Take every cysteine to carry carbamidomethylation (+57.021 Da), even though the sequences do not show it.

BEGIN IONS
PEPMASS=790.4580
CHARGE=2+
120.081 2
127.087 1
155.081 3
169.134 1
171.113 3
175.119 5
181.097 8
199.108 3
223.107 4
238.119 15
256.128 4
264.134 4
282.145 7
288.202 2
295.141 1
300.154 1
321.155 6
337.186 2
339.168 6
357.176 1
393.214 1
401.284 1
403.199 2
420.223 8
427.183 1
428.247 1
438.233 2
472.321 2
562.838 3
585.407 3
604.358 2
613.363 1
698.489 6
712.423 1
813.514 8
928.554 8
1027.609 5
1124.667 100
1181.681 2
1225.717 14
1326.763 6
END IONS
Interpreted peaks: 175.119 is y_1 +R, 288.202 is y_2 +L, 401.284 is y_3 +L, 472.321 is y_4 +A, 585.407 is y_5 +L, 698.489 is y_6 +L, 813.514 is y_7 +D, 928.554 is y_8 +D, 1027.609 is y_9 +V, 1124.667 is y_10 +P, 562.838 is y_10++, 1225.717 is y_11 +T, 613.363 is y_11++, 1326.763 is y_12 +T, 712.423 is y_13++ +P, 604.358 is y_11-H2O++, 337.186 is b_4-H2O, 438.233 is b_5-H2O, 127.087 is int(GP-CO), 155.081 is int(GP), 171.113 is int(PT-CO), 181.097 is int(PT-H2O), 199.108 is int(PT), 238.119 is int(GPT-H2O), 256.128 is int(GPT), 282.145 is int(PTT-H2O), 300.154 is int(PTT), 357.176 is int(GPTT), 427.183 is int(PVDD)
Possible sequences:
#1 VGPTTPVDDLLALLR, secure, 99%
Chemical formula: C71H122N18O22; Theoretical neutral mass: 1578.8981 Da; Backbone bonds with an ion: 13 of 14; Precursor neutral mass: 1578.901 Da

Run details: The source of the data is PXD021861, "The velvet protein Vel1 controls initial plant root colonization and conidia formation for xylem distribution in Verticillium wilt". The sample material stems from Verticillium dahliae JR2. Conditions of this sample: strain: JR2; material: mycelium; medium: potato dextrose medium; time: 72 h growth; extract: GFP-Trap affinity pull-down. Enzymatic digestion was performed using trypsin. MS used: Q Exactive HF. These are deconvoluted peaks, so an ion of higher charge, the precursor included, can appear at its 1+ m/z.